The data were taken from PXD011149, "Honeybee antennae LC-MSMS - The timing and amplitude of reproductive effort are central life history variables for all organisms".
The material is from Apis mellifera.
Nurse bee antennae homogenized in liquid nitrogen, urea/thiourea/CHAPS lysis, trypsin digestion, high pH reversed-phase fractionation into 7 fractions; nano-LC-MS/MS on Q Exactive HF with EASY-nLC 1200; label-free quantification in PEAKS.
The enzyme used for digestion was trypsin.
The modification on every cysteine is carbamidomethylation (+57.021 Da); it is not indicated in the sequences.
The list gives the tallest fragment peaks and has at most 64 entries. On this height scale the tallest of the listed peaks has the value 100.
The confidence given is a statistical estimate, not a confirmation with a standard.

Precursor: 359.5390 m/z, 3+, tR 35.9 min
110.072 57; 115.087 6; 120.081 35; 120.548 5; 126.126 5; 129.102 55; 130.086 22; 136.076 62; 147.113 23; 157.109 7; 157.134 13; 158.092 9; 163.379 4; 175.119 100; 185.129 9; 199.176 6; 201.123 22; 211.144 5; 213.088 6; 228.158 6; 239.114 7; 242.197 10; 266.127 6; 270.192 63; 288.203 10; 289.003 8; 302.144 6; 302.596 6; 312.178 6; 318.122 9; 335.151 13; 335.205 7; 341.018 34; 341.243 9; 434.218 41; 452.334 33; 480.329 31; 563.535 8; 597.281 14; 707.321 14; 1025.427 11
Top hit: RIPLYVCR
Assignment confidence: 0.99
Modified residues: only the fixed ones; Calculated mass: 1075.5961 Da; Mass error: -0.8 ppm; Explained intensity: 50%; Cleavages seen: 5 of 7; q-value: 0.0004; Observed mass: 1075.595 Da; Stretches of unproven order: R1-I2, P3-L4
Annotation: [(136.076, "immonium Y"), (157.109, "y1-H2O"), (158.092, "y1-NH3"), (175.119, "y1"), (211.144, "IP internal"), (242.197, "a2"), (270.192, "b2"), (318.122, "y2-NH3"), (335.151, "y2"), (434.218, "y3"), (452.334, "a4"), (480.329, "b4"), (597.281, "y4")]